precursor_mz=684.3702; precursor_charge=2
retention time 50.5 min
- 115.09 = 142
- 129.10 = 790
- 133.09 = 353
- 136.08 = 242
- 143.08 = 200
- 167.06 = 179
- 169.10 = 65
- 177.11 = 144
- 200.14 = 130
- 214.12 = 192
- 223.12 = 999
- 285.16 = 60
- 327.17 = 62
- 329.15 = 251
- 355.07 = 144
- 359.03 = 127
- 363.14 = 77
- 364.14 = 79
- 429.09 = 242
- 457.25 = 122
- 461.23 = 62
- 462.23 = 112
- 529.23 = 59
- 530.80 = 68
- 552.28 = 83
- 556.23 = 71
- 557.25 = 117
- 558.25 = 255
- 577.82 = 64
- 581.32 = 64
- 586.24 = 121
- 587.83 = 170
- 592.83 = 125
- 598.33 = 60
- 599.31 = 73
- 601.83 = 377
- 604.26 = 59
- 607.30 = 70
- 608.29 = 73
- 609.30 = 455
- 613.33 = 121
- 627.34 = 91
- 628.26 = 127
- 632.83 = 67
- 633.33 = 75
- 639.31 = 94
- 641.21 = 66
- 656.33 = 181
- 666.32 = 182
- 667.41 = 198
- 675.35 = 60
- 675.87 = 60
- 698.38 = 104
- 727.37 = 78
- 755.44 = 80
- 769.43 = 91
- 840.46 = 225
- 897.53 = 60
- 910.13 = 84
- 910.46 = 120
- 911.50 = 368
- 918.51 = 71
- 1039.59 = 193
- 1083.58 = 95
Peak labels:
* 329.15 = y2 +YF
* 457.25 = y3 +K
* 1083.58 = y9
* 577.82 = y10++ +A
* 613.33 = y11++ +A
* 143.08 = b2 +AA
* 214.12 = b3 +A
* 285.16 = b4 +A
* 598.33 = b7 +GKQ
* 727.37 = b8 +E
* 840.46 = b9 +L
* 911.50 = b10 +A
* 1039.59 = b11 +K
* 601.83 = b12++ +Y
* 592.83 = b12-H2O++
* 115.09 = a2
* 136.08 = immonium Y
Peptide call: AAAAGKQELAKYF
Conf.: 0.99
Also possible: -
Modified residues: none; Chemical formula: C63H98N16O18; Monoisotopic mass: 1366.7245 Da; Backbone bonds with an ion: 9 of 12; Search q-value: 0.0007; From protein: Somatostatin (SST, P61278); Location: 40-52; Order not shown by the fragments: G5-Q7

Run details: The sample was obtained from Homo sapiens. Recorded for this sample: genotype: wild type. The peptides under study were measured in the absence of a protease digestion step. Source instrument: Orbitrap Exploris 480.